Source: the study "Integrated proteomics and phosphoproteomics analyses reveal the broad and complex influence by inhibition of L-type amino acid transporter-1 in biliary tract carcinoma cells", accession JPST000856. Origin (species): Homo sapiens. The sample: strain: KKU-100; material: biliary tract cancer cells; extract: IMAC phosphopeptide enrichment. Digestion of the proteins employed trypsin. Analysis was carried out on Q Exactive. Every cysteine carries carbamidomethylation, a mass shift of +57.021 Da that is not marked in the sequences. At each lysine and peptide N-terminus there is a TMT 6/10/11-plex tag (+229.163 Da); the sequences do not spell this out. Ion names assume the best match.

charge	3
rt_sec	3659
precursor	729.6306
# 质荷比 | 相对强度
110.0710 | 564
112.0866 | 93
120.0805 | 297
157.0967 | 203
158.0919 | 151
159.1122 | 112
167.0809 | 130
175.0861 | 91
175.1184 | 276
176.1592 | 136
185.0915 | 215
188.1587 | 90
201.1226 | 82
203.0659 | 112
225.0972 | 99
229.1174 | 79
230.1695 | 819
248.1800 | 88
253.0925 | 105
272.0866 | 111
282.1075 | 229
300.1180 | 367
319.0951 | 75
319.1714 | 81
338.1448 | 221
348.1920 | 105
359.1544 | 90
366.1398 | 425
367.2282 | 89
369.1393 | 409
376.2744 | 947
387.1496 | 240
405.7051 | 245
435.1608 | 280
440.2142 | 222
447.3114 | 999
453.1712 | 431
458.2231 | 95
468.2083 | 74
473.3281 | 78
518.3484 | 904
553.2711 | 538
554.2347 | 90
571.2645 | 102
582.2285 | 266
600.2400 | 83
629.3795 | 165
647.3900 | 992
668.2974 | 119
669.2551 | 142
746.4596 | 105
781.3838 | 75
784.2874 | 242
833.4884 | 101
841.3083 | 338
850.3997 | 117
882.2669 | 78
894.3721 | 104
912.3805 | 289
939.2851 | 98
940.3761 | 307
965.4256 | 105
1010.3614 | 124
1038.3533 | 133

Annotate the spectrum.
* 175.1184 = y1
* 319.1714 = y3
* 553.2711 = y5
* 668.2974 = y6
* 781.3838 = y7
* 367.2282 = b1
* 348.1920 = b4^2
* 405.7051 = b5^2
* 158.0919 = y1-NH3
* 850.3997 = y8-H3PO4
* 965.4256 = y9-H3PO4
* 440.2142 = b6-H3PO4^2
* 571.2645 = b8-H3PO4^2
* 110.0710 = H immonium
* 112.0866 = R-NH3 immonium
* 120.0805 = F immonium
* 230.1695 = cleaved tag

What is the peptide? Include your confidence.
HGRDDS[Phospho]FDS[Phospho]LDSFGSR (99%)

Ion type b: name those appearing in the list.
b1, b4 and b5.

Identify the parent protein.
LIM and calponin homology domains-containing protein 1 (LIMCH1, Q9UPQ0), residues 196 to 211.